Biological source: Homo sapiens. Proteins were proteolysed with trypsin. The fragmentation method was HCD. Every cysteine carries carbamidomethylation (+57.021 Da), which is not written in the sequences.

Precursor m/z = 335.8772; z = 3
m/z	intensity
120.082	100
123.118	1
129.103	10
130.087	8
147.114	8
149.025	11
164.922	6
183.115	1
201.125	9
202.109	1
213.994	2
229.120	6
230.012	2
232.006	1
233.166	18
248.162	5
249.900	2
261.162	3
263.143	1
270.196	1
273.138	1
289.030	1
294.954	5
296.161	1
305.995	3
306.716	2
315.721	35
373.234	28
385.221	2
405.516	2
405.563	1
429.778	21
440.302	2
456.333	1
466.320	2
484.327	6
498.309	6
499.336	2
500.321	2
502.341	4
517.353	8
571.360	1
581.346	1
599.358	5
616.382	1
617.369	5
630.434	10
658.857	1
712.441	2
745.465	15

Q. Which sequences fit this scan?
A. FLDIRLTK (99%)

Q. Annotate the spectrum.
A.
- imm F, 120.082
- y1-H2O, 129.103
- y1-NH3, 130.087
- y1, 147.114
- internal-LD-CO, 201.125
- internal-LD, 229.120
- a2, 233.166
- y2, 248.162
- b2, 261.162
- internal-IR, 270.196
- y5-H2O^2+, 306.716
- y5^2+, 315.721
- y6^2+, 373.234
- internal-DIR, 385.221
- y7^2+, 429.778
- internal-IRLT, 484.327
- internal-LDIR, 498.309
- y4-H2O, 499.336
- y4-NH3, 500.321
- y4, 517.353
- y5, 630.434
- y6, 745.465